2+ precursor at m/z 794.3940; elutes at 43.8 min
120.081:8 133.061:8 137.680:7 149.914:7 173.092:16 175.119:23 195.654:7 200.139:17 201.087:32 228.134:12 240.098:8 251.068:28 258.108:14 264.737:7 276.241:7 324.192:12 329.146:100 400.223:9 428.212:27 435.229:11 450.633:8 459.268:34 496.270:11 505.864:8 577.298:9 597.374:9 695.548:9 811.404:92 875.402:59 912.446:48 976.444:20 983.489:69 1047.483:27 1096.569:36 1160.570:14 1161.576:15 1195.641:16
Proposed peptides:
- AEQVLATPGM[+15.9949]DAAAAR [0.98]
Modified residues: oxidation on M10 | Calculated monoisotopic mass: 1586.7723 Da | Explained intensity: 81% | Bonds covered: 8 of 15 | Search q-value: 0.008 | Species: Salpingoeca rosetta | Measured neutral mass: 1586.773 Da
Peaks accounted for: [(173.092, "a2"), (175.119, "y1"), (200.139, "internal-QV-CO"), (201.087, "b2"), (228.134, "internal-QV"), (240.098, "internal-EQ-H2O"), (258.108, "internal-EQ"), (329.146, "b3"), (428.212, "b4"), (459.268, "y5"), (811.404, "y9-CH4SO"), (875.402, "y9"), (912.446, "y10-CH4SO"), (976.444, "y10"), (983.489, "y11-CH4SO"), (1047.483, "y11"), (1096.569, "y12-CH4SO"), (1160.570, "y12"), (1161.576, "y12 M+1"), (1195.641, "y13-CH4SO")]

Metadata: Proteolysis: trypsin.